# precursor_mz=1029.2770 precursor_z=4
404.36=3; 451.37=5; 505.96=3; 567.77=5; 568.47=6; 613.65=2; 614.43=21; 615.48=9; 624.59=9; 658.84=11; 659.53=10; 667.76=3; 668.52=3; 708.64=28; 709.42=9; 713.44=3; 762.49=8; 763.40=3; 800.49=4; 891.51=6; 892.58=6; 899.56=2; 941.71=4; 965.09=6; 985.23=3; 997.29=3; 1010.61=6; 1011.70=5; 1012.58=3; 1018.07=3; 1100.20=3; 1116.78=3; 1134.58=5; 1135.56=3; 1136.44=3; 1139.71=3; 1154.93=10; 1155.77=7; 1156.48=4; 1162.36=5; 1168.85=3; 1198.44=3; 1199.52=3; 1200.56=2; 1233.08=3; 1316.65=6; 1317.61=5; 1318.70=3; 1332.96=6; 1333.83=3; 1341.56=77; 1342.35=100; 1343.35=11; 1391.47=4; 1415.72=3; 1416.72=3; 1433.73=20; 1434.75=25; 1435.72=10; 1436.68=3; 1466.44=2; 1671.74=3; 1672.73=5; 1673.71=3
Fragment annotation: y1 +K(+304.21) 451.37, y2 +Y 614.43, y3 +V 713.44, y4 +S 800.49, y6 +PI 1010.61, y6(2+) 505.96, y7 +E 1139.71, y17(2+) 1154.93, y20(2+) +PEF 1341.56, b1 +(+304.21)-V 404.36, b4 +DGW 762.49, b5 +E 891.51, b7 +QD 1134.58, b8(2+) +L 624.59, b10 +SV 1433.73, b10-H2O 1415.72, b10-NH3 1416.72, y2 iso1 615.48, b4 iso1 763.40, b7 iso1 1135.56
Matches: {"(+304.21)-VDGWEQDLSVPEFPEGLEWLNTEEPISVYK(+304.21)": 0.90}
Mods: a TMTpro tag on the N-terminus and a TMTpro tag on K30; Formula: C177[13C]14H283N37[15N]4O59; Error: +0.8 ppm; Intensity explained: 38%; Backbone bonds with an ion: 13 of 29; Species: Homo sapiens; Order not shown by the fragments: D2-W4, Q6-D7, S9-V10, P11-F13, P14-E23, P25-I26

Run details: Organism(s): Homo sapiens. HEK293T cells were subjected to Torin1 treatment or withdrawal of single amino acids, and newly synthesized proteins were labelled with azidohomoalanine, enriched on streptavidin and quantified by TMTpro 16plex. Sample details: strain: HEK293T; material: cultured cells; extract: AHA-labelled newly synthesized proteins, streptavidin enrichment. Digestion was done with trypsin. Mass spectrometer Orbitrap Fusion Lumos, fragmentation CID. Fragment masses are of low resolution, good to about 0.5 m/z.